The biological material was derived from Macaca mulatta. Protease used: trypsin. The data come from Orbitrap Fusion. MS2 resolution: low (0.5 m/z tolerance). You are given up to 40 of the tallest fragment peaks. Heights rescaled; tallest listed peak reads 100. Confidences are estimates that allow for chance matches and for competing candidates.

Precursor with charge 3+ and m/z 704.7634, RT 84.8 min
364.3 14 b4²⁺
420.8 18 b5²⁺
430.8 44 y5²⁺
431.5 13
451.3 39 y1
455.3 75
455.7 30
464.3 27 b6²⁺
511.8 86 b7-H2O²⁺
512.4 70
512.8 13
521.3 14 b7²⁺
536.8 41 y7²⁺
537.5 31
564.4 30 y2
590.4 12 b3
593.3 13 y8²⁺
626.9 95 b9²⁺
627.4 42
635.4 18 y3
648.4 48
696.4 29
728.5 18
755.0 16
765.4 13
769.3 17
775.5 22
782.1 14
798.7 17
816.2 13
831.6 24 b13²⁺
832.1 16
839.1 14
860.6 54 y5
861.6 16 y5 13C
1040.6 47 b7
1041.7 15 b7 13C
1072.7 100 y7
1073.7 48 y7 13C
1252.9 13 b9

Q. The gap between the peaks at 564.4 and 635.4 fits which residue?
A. The residue mass of alanine (A) is 71.0, which matches the gap of 71.0.

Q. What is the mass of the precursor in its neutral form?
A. 2111.268 Da [(m/z − 1.00728) × 3].

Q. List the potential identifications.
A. (+304.21)-TLAHLSLPDPQALK(+304.21)
Certainty: secure
Lower-ranked matches: none

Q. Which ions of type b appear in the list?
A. b3, b4, b5, b6, b7, b9 and b13.

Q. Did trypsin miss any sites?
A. None.

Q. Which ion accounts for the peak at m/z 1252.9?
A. m/z 1252.9 is b9: the first 9 residues (TLAHLSLPD), charge 1+.